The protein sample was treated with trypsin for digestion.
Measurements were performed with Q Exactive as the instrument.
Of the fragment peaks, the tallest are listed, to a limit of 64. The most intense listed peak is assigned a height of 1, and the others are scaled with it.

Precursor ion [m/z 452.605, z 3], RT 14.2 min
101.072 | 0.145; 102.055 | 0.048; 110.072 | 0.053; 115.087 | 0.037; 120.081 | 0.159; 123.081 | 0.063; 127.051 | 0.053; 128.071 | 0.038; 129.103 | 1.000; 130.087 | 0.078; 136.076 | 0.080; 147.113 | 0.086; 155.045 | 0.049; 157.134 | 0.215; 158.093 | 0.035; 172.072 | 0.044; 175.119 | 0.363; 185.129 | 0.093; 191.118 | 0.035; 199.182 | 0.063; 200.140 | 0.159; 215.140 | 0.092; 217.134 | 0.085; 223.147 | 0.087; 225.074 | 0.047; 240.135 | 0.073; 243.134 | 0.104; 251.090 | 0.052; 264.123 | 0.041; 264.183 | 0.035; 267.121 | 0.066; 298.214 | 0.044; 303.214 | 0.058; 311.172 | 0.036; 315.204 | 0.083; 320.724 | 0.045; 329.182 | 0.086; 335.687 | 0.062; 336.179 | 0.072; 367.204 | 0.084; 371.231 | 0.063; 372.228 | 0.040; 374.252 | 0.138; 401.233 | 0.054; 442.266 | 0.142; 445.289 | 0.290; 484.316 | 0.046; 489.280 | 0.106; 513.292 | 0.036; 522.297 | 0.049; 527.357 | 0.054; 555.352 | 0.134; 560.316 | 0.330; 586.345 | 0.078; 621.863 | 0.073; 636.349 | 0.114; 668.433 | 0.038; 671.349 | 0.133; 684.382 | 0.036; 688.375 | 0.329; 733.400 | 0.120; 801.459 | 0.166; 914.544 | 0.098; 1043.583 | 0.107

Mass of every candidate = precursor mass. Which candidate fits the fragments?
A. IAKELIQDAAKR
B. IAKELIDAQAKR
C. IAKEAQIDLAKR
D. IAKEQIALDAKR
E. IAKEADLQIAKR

Choice A, IAKELIQDAAKR. b and y ions with a match: 18 for A, 15 for B, 10 for C, 11 for D and 10 for E.

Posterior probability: 99%
Annotated peaks: {"101.072": "immonium Q", "102.055": "immonium E", "157.134": "a2", "158.093": "y1-NH3", "175.119": "y1", "185.129": "b2", "200.140": "int(AK)", "215.140": "int(EL-CO)", "223.147": "y4++", "243.134": "int(EL)", "303.214": "y2", "311.172": "int(AKE-H2O)", "329.182": "int(AKE)", "335.687": "y6-H2O++", "336.179": "y6-NH3++", "371.231": "int(KEL)", "374.252": "y3", "401.233": "y7++", "442.266": "b4", "445.289": "y4", "484.316": "int(KELI)", "513.292": "y9-H2O++", "522.297": "y9++", "527.357": "a5", "555.352": "b5", "560.316": "y5", "586.345": "y10++", "621.863": "y11++", "668.433": "b6", "671.349": "y6-NH3", "688.375": "y6", "801.459": "y7", "914.544": "y8", "1043.583": "y9"}